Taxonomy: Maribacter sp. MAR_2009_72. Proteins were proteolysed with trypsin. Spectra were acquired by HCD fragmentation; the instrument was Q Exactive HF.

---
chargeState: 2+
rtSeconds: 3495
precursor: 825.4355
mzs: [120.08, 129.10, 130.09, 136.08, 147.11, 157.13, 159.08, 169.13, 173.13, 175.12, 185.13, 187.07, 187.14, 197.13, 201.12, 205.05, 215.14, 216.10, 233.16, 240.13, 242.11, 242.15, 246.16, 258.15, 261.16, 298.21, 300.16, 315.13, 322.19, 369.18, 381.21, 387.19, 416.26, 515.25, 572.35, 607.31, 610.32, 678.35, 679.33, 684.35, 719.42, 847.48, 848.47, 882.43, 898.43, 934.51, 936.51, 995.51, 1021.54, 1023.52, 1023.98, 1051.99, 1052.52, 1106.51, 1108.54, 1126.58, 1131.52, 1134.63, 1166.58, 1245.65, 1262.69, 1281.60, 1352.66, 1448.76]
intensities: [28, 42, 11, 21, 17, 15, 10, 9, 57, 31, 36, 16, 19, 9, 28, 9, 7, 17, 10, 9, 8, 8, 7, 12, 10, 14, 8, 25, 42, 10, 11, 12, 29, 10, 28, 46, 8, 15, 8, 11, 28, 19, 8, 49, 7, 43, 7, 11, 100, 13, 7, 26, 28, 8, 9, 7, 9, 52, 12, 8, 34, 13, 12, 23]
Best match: IALADNGIGFAPEYAK
Confidence in the match: strong
Close rivals: n/a
Modifications: none
Elemental formula: C76H116N18O23
Error: +6.3 ppm
Matched intensity: 31%
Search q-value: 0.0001
Precursor neutral mass: 1648.856 Da
Order taken from the database: I1-A2, N6-G7, G9-F10, P12-E13, Y14-A15
Identified fragments: 147.11 [y1 +K], 381.21 [y3 +YA], 607.31 [y5 +PE], 678.35 [y6 +A], 882.43 [y8 +GF], 995.51 [y9 +I], 1166.58 [y11 +NG], 1281.60 [y12 +D], 1352.66 [y13 +A], 185.13 [b2 +IA], 298.21 [b3 +L], 129.10 [y1-H2O], 130.09 [y1-NH3], 201.12 [y2-NH3], 157.13 [a2], 300.16 [internal LAD], 120.08 [imm(F)], 136.08 [imm(Y)]
Probably mixed in: TVGEQLSSQFGVGLAR (2+), giving 175.12 [y1], 246.16 [y2], 258.15 [b3], 387.19 [b4], 416.26 [y4], 515.25 [b5], 572.35 [y6], 719.42 [y7], 847.48 [y8], 934.51 [y9], 1021.54 [y10], 1134.63 [y11], 1262.69 [y12]